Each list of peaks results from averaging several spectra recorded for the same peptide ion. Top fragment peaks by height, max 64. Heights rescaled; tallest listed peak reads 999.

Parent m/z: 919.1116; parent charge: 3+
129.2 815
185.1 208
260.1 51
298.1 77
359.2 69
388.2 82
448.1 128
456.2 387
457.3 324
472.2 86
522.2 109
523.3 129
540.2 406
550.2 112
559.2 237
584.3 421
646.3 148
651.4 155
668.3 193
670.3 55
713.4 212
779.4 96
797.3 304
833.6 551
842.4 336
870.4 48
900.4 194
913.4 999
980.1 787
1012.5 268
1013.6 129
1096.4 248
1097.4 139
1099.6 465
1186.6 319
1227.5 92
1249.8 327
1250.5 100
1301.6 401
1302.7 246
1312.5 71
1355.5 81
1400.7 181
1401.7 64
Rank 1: (ac)-SKPADQQPSDMQVDSSVAEEKPAIR, 55%; alternatively SK(ac)PADQQPSDMQVDSSVAEEKPAIR, 45%
Same sequence; the site is what is uncertain.
Ion assignments, taking the likeliest candidate: 359.2 = y3; 448.1 = b8++; 456.2 = y4; 523.3 = b5-H2O; 550.2 = y10++; 584.3 = y5; 651.4 = y12++; 670.3 = b12-NH3++; 713.4 = y6; 779.4 = b7-H2O; 797.3 = b7; 833.6 = y23+++; 842.4 = y7; 913.4 = y8; 980.1 = y18++; 1012.5 = y9; 1013.6 = y9 isotope; 1096.4 = b10; 1097.4 = b10 isotope; 1099.6 = y10; 1186.6 = y11; 1227.5 = b11; 1249.8 = y23++; 1301.6 = y12; 1302.7 = y12 isotope; 1355.5 = b12; 1400.7 = y13; 1401.7 = y13 isotope

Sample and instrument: Species of origin: Zea mays. How were the ions fragmented? By HCD. Fragment tolerance: 0.5 m/z.